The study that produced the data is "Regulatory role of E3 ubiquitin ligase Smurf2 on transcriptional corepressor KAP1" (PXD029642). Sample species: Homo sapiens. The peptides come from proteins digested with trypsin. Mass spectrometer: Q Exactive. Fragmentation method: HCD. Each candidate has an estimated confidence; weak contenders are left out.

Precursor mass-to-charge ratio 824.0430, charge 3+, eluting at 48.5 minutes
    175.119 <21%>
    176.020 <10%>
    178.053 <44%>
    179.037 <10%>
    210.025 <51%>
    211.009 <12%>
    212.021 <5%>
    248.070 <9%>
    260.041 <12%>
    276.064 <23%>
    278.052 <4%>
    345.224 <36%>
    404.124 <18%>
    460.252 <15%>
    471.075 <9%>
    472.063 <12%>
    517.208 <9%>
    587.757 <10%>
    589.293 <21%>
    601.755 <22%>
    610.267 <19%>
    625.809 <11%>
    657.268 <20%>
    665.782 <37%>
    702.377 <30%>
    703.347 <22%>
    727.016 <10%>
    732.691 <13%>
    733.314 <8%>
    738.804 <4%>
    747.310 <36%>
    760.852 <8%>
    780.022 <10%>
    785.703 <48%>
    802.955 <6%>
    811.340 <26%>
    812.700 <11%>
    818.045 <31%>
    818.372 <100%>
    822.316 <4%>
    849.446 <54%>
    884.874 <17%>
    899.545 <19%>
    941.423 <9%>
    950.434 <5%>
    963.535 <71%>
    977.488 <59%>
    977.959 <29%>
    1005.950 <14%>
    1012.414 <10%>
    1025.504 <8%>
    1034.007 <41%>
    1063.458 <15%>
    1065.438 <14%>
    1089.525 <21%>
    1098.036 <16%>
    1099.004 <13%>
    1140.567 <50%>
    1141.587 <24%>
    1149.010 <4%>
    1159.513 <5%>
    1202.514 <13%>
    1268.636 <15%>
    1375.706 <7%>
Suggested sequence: DC[Carbamidomethyl]QLN[Ammonia-loss]AHKDHQYQFLEDAVR
Certainty: 0.70
Fragment assignments: 175.119 = y1+; 248.070 = a2+; 276.064 = b2+; 345.224 = y3+; 404.124 = b3+; 460.252 = y4+; 517.208 = b4+; 589.293 = y5+; 601.755 = b10++; 625.809 = y10-H2O++; 657.268 = b11-NH3++; 665.782 = b11++; 702.377 = y6+; 703.347 = y11++; 738.804 = b12-NH3++; 747.310 = b12++; 760.852 = y12++; 785.703 = y19+++; 811.340 = b13++; 818.045 = precursor-H2O+++; 818.372 = precursor-NH3+++; 822.316 = b7+; 849.446 = y7+; 884.874 = b14++; 941.423 = b15++; 977.488 = y8+; 1005.950 = b16++; 1025.504 = y17-NH3++; 1034.007 = y17++; 1063.458 = b17++; 1065.438 = b9+; 1089.525 = y18-NH3++; 1098.036 = y18++; 1140.567 = y9+; 1202.514 = b10+; 1268.636 = y10+